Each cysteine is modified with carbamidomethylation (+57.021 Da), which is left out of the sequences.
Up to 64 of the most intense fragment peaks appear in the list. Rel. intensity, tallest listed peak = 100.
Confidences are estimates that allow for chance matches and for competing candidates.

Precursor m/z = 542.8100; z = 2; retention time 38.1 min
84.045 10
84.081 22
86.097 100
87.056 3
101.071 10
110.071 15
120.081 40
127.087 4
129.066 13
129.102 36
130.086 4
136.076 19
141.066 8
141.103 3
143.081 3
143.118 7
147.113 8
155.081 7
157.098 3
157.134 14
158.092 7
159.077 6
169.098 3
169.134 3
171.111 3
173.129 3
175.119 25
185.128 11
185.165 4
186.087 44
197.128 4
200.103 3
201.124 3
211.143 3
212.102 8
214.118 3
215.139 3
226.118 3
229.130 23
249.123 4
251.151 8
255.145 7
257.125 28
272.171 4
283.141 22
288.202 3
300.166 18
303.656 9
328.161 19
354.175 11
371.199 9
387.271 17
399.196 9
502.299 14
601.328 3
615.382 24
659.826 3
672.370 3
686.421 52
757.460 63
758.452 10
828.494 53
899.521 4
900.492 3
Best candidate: AGGAAAALDVLR (0.99)
Modifications: none | Formula: C46H81N15O15 | Calculated monoisotopic mass: 1083.6037 Da | Backbone bonds with an ion: 10 of 11 | From protein: DNA polymerase III subunit gamma/tau (dnaX, A0A0J5WP59) | Residues: 519-530 | Observed mass: 1083.605 Da
Matched peaks:
m/z 86.097: L/I immonium
m/z 757.460: y(7)
m/z 828.494: y(8)
m/z 686.421: y(6)
m/z 186.087: b(3)
m/z 257.125: b(4)
m/z 175.119: y(1)
m/z 615.382: y(5)
m/z 229.130: a(4)
m/z 328.161: b(5)
m/z 300.166: a(5)
m/z 387.271: y(3)
m/z 157.134: int(AL-CO)
m/z 502.299: y(4)
m/z 129.066: b(2)
m/z 185.128: int(AL)
m/z 101.071: a(2)
m/z 399.196: b(6)
m/z 158.092: a(3)
m/z 899.521: y(9)
m/z 200.103: int(GAA)
m/z 214.118: int(AAA)
m/z 143.081: int(AA)
m/z 288.202: y(2)

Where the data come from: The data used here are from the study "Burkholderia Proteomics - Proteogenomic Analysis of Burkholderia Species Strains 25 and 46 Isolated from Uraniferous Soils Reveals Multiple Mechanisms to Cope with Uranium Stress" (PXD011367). The sample material stems from Burkholderia sp. H5.7(2011). The protease used was trypsin. Spectrometer: Q Exactive.